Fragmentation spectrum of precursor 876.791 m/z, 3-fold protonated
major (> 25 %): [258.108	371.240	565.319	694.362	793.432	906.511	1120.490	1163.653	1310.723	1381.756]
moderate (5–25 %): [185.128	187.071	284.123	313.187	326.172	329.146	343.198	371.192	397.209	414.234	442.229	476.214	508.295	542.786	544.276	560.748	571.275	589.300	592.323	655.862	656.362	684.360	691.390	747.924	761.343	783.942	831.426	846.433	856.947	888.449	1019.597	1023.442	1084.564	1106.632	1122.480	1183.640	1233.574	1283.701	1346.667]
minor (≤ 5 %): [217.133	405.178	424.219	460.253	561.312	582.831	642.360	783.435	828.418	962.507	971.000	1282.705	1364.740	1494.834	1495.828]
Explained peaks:
mz,ion
460.253,y4
761.343,y7
1023.442,y9
1120.490,y10
560.748,y10²⁺
1233.574,y11
1346.667,y12
185.128,b2
313.187,b3
442.229,b4
571.275,b5
684.360,b6
831.426,b7
888.449,b8
1084.564,b10
1183.640,b11
1282.705,b12
424.219,b4-H2O
414.234,a4
656.362,a6
329.146,int(AQE)
1283.701,b12 M+1
Call: IAQEEIFGPVVVIIPFDGEDDAVR (prob. 99%)
Mods: none | Elemental formula: C120H186N28O38 | Calculated monoisotopic mass: 2627.3483 Da | Explained intensity: 27% | Bond coverage: 15 of 23 | Source protein: aldehyde dehydrogenase (NAD(+)) (Pden_3211, A1B6Z8) | Location: 380-403 | Neutral mass: 2627.351 Da | Residues the ladder does not order: I1-A2, P9-V10, F16-D17, G18-D20, D21-R24

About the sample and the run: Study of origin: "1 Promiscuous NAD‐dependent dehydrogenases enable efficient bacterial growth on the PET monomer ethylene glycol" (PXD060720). organism=Paracoccus denitrificans SD1. The sample: material: cells. The enzyme used for digestion was trypsin. Fragmentation was carried out by HCD, with Orbitrap Exploris 480 as the instrument.